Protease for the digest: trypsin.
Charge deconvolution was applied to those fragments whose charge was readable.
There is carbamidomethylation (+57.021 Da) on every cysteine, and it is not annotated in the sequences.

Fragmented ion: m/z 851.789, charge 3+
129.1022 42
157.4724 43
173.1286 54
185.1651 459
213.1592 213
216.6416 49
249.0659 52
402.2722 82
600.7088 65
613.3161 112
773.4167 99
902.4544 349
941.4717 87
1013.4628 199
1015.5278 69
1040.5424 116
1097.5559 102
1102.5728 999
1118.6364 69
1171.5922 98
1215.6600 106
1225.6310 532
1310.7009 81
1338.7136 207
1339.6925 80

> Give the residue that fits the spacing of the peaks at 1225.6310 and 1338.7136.
Peak-to-peak difference 113.0826; matches leucine or isoleucine (L/I), residue mass 113.0841.

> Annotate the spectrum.
173.1286 = y3²⁺, 402.2722 = y4, 773.4167 = y7, 902.4544 = y8, 1015.5278 = y9, 1102.5728 = y10, 1215.6600 = y11, 213.1592 = b2, 941.4717 = b9, 1040.5424 = b10, 1097.5559 = b11, 1225.6310 = b12, 613.3161 = b12²⁺, 1338.7136 = b13, 129.1022 = y1-H2O, 185.1651 = a2, 1310.7009 = a13

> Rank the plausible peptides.
VIAGEDREAVGQLISIENQEGVVK
Probability: 0.99

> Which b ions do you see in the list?
b2, b9, b10, b11, b12 and b13.